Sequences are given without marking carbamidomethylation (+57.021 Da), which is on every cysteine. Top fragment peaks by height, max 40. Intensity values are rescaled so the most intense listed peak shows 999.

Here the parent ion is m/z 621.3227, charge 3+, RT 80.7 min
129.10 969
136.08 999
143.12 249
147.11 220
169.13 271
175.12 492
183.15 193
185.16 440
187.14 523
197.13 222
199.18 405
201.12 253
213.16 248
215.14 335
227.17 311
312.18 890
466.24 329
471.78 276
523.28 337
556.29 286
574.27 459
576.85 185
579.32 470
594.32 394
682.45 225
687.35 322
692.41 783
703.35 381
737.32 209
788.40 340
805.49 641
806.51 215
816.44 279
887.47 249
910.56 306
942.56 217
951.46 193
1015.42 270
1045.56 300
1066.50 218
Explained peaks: 175.12 y1 +R, 466.24 y4 +FGS, 579.32 y5 +L, 692.41 y6 +L, 805.49 y7 +L, 471.78 y8(2+) +H, 576.85 y10(2+) +PL
Possible identities:
1. QM(+15.99)TM(+15.99)VSPLHLLLFGSR	90%
Monoisotopic mass: 1860.9590 Da
Explained intensity: 21%
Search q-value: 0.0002
Order not fixed by the main ion series: Q1-S6, P7-L8, F13-S15

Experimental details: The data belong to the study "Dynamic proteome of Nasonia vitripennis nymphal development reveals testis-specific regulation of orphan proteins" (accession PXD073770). Organism(s): Nasonia vitripennis. The proteins underwent trypsin digestion. For these measurements the instrument was Q Exactive HF.